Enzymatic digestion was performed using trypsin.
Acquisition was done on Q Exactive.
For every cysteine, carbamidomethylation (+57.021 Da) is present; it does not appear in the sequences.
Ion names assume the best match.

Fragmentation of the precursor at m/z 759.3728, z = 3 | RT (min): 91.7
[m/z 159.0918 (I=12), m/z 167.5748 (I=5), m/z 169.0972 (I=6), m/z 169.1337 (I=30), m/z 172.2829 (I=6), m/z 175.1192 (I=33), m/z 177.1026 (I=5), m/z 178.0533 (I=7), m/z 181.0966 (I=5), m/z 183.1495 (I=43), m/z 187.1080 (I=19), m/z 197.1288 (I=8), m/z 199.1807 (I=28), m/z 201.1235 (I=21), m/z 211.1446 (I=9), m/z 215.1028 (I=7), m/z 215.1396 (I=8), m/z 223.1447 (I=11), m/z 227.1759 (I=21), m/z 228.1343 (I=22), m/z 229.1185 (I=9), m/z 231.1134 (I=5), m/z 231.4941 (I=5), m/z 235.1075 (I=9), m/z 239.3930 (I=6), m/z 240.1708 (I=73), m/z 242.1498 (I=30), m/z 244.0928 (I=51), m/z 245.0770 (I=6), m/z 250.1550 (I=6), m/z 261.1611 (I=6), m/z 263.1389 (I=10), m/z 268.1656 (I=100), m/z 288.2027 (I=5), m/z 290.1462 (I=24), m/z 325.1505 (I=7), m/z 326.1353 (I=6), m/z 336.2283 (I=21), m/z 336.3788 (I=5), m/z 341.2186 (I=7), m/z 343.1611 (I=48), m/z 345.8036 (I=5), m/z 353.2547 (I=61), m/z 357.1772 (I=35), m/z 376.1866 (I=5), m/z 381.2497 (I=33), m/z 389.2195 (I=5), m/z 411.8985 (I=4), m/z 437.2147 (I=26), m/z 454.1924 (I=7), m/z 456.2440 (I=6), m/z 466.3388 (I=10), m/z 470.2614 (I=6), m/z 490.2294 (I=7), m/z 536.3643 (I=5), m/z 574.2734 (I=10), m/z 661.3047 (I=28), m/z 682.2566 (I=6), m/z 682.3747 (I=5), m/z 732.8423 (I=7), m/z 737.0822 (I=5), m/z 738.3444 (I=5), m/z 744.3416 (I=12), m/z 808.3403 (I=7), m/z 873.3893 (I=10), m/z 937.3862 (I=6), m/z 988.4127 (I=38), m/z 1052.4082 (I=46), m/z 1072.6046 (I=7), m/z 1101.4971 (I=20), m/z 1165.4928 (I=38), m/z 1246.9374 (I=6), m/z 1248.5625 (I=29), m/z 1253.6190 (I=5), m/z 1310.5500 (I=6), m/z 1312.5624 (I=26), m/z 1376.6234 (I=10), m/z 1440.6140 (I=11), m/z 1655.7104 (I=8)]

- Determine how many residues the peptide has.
  Its length is 19 residues.

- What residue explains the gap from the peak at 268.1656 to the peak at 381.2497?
  Gap: 113.0841 | Match: leucine or isoleucine (L/I) | Residue mass: 113.0841

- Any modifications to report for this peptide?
  Yes - oxidation on M14.

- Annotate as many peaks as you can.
  175.1192 → y1
290.1462 → y2
437.2147 → y3
574.2734 → y4
661.3047 → y5
808.3403 → y6
937.3862 → y7
1052.4082 → y8
1165.4928 → y9
1312.5624 → y10
1440.6140 → y11
268.1656 → b3
381.2497 → b4
744.3416 → y6-CH4SO
873.3893 → y7-CH4SO
988.4127 → y8-CH4SO
1101.4971 → y9-CH4SO
1248.5625 → y10-CH4SO
1376.6234 → y11-CH4SO
250.1550 → b3-H2O
240.1708 → a3
353.2547 → a4
343.1611 → int(QDV)
357.1772 → int(LQD)
376.1866 → int(FLD)
389.2195 → int(QFL)
456.2440 → int(LQDV)
470.2614 → int(LLQD)
490.2294 → int(DVQF)

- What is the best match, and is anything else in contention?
  GPILLQDVQFLDEM[Oxidation]SHFDR
Conf.: secure

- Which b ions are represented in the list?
  b3 and b4.

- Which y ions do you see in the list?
  y1, y2, y3, y4, y5, y6, y7, y8, y9, y10 and y11.

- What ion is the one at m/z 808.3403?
  The peak at m/z 808.3403 is assigned to y6, which represents the last 6 residues (MSHFDR), charge 1+.

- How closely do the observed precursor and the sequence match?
  From the calculated m/z, 759.3720, an error of +1.0 ppm follows.